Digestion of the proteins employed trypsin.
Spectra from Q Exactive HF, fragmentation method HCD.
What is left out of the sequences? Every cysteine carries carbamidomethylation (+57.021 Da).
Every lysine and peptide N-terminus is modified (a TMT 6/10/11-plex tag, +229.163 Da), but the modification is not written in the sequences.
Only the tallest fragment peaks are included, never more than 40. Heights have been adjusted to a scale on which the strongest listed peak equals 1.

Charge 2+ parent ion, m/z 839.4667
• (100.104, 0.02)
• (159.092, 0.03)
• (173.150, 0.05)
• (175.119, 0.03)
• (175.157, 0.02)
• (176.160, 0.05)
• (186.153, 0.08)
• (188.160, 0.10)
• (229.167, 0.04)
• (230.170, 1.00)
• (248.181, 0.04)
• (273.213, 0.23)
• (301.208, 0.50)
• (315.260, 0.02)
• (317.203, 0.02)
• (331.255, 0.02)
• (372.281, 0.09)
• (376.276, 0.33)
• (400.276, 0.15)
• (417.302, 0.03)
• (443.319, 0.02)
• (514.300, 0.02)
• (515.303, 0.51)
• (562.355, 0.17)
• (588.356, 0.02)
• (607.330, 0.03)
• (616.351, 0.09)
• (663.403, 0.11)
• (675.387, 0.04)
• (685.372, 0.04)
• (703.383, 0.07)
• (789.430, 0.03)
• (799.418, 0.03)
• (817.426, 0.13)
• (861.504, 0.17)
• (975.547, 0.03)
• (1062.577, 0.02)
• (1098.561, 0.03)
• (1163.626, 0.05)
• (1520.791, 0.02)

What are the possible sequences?
AVDTSNPTTWK
Match confidence: 0.99

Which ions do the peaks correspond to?
m/z 230.170: tag ion
m/z 515.303: b3+
m/z 301.208: b1+
m/z 376.276: y1+
m/z 273.213: a1+
m/z 562.355: y2+
m/z 861.504: y5+
m/z 400.276: b2+
m/z 817.426: b6+
m/z 663.403: y3+
m/z 372.281: a2+
m/z 616.351: b4+
m/z 703.383: b5+
m/z 1163.626: y8+
m/z 685.372: b5-H2O+
m/z 675.387: a5+
m/z 789.430: a6+
m/z 1098.561: b9-H2O+
m/z 159.092: W immonium
m/z 975.547: y6+
m/z 799.418: b6-H2O+
m/z 1062.577: y7+
m/z 588.356: a4+